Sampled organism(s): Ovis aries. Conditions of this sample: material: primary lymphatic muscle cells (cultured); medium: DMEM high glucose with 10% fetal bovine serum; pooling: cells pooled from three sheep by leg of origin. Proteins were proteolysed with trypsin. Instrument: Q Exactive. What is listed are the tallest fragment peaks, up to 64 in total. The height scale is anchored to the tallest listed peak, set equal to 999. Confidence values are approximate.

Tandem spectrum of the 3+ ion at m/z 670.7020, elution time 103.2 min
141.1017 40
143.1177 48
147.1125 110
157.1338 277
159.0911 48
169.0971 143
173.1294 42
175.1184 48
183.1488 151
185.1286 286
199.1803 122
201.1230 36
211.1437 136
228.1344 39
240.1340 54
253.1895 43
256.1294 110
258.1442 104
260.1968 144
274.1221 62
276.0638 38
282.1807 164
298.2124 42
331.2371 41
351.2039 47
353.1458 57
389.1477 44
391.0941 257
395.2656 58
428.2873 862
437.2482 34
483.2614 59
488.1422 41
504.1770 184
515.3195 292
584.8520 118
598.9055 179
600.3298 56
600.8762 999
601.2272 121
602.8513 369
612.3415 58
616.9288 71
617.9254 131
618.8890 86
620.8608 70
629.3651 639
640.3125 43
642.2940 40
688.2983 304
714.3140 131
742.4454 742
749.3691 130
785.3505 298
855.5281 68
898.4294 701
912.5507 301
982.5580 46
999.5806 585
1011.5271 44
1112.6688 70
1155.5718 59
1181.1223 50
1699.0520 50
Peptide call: ALLC(+57.02)DDPLLSGLLNSPALK (99%)
Chemical formula: C89H152N22O28S; Cleavages seen: 15 of 18; Order taken from the database: A1-L2, C4-D6
Peak annotations:
ion	m/z
internal-PA-CO	141.1017
y1	147.1125
a2	157.1338
internal-PA	169.0971
internal-LS-CO	173.1294
internal-PL-CO	183.1488
b2	185.1286
internal-LS	201.1230
internal-PL	211.1437
internal-LN	228.1344
internal-LSG-H2O	240.1340
internal-SPA	256.1294
internal-LSG	258.1442
y2	260.1968
internal-LC(+57.02)	274.1221
internal-C(+57.02)D	276.0638
internal-PAL	282.1807
b3	298.2124
y3	331.2371
internal-LC(+57.02)D	389.1477
internal-C(+57.02)DD	391.0941
y4	428.2873
internal-C(+57.02)DDP	488.1422
internal-LC(+57.02)DD	504.1770
y5	515.3195
y6-NH3	612.3415
y6	629.3651
b6	688.2983
y7	742.4454
b7	785.3505
y8	855.5281
b8	898.4294
y9	912.5507
y10-NH3	982.5580
y10	999.5806
b9	1011.5271
y11	1112.6688
b11	1155.5718